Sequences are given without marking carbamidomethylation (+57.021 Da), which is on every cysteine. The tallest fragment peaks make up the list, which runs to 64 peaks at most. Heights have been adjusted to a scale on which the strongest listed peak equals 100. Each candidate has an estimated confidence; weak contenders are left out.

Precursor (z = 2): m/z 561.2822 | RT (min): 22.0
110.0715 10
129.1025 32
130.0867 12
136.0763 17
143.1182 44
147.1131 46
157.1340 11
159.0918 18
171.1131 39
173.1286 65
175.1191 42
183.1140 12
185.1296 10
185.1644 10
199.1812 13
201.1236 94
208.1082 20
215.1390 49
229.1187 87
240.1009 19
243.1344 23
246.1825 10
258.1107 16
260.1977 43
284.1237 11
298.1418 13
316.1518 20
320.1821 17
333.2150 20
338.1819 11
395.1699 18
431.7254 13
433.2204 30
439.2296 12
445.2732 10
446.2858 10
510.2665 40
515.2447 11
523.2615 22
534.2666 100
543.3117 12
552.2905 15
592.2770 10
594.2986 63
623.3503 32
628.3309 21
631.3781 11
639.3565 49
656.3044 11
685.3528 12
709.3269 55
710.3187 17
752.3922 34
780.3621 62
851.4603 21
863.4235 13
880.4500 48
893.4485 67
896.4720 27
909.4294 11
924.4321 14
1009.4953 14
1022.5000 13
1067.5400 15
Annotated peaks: y1+ = 175.1191, y2+ = 338.1819, y4+ = 523.2615, y5+ = 594.2986, y6+ = 709.3269, y7+ = 780.3621, y8+ = 893.4485, y9+ = 1022.5000, b2+ = 229.1187, a2+ = 201.1236, internal ADA = 258.1107, imm(Y) = 136.0763
Interpretation: VELADAGQYR (99%)
Theoretical neutral mass: 1120.5513 Da
Precursor mass error: -1.3 ppm
Explained intensity: 32%
Backbone bonds with an ion: 8 of 9
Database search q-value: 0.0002
Organism: Bos taurus
Order taken from the database: G7-Q8
Probably co-isolated: LEQEIATYR [z=2] - b2+ = 243.1344, y3+ = 439.2296, y4+ = 510.2665, y5+ = 623.3503, y6+ = 752.3922, y7+ = 880.4500, y8+ = 1009.4953

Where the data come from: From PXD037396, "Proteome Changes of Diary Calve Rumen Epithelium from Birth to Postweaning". Species of origin: Bos taurus. The study follows how the rumen epithelium of dairy calves changes in protein make-up from birth to after weaning. Male Holstein calves were sampled at day 0, 30, 60 and 90 of age, five per age. Their rumen epithelium was profiled by label-free shotgun proteomics. Sample conditions: strain: Holstein; material: rumen epithelium. The sample was digested using trypsin. Tandem mass spectra were obtained on Q Exactive HF by means of HCD fragmentation.